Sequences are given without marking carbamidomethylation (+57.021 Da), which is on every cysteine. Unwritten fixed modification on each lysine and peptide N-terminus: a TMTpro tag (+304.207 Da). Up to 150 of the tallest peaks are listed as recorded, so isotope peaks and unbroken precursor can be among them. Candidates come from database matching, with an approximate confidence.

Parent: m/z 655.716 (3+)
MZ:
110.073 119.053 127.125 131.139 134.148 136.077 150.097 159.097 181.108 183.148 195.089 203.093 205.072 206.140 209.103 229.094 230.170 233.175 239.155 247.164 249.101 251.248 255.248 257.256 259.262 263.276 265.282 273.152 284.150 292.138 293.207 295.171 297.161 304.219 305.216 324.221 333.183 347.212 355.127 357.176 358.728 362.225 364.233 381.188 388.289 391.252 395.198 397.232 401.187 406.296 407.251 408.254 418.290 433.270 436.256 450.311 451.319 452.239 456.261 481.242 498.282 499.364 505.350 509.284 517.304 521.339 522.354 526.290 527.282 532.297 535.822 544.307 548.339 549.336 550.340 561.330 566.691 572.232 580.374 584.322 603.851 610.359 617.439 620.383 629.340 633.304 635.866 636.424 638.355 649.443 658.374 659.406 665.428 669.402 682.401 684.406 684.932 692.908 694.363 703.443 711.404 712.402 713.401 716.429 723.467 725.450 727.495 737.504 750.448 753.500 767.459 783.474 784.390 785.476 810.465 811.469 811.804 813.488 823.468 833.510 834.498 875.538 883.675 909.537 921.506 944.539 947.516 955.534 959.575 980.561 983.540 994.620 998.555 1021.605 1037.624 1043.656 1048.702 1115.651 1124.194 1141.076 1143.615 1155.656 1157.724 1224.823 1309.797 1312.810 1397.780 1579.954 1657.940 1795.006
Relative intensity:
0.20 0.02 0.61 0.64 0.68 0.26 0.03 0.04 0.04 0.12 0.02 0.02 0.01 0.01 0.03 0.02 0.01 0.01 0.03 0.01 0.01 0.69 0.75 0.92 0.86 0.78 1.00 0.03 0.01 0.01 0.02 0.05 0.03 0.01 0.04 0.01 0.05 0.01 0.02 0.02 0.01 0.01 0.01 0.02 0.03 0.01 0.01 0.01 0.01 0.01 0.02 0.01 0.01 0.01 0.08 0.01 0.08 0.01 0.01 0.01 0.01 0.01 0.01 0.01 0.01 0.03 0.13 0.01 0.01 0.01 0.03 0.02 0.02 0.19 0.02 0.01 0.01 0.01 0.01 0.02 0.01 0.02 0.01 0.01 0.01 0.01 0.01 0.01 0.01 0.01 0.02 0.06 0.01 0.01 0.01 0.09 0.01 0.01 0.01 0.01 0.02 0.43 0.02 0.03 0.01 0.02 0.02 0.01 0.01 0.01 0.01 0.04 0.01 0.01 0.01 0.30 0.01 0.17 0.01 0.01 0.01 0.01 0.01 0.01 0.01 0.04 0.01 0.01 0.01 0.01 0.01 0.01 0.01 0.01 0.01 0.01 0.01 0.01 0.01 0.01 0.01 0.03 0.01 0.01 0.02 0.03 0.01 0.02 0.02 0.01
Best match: MLYVPIMPGHAK
Estimated confidence: 99%
PTMs: only the fixed ones
Elemental formula: C79[13C]14H151N17[15N]4O20S2
Matched intensity: 38%
Cleavages seen: 10 of 11
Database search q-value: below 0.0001
Precursor neutral mass: 1964.126 Da
Matched peaks: 110.073: imm H, 127.125: reporter ion, 131.139: reporter ion, 134.148: reporter ion, 136.077: imm Y, 292.138: int(PGH), 305.216: whole tag, 358.728: y4^2+, 407.251: y5^2+, 436.256: b1, 451.319: y1, 521.339: a2, 522.354: y2, 549.336: b2, 550.340: b2 isotope, 659.406: y3, 684.406: a3, 712.402: b3, 713.401: b3 isotope, 716.429: y4, 783.474: a4, 811.469: b4, 813.488: y5, 944.539: y6, 1021.605: b6

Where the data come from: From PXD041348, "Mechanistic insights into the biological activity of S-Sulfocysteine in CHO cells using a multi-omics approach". Sample source (organism): Cricetulus griseus. Sample details: run type: fraction series; strain: CHO-K1 GS; material: cells; extract: tryptic peptides, high pH reversed-phase fraction; fraction: fraction 4. Protein cleavage by trypsin. The experiment used timsTOF Pro as its mass spectrometer.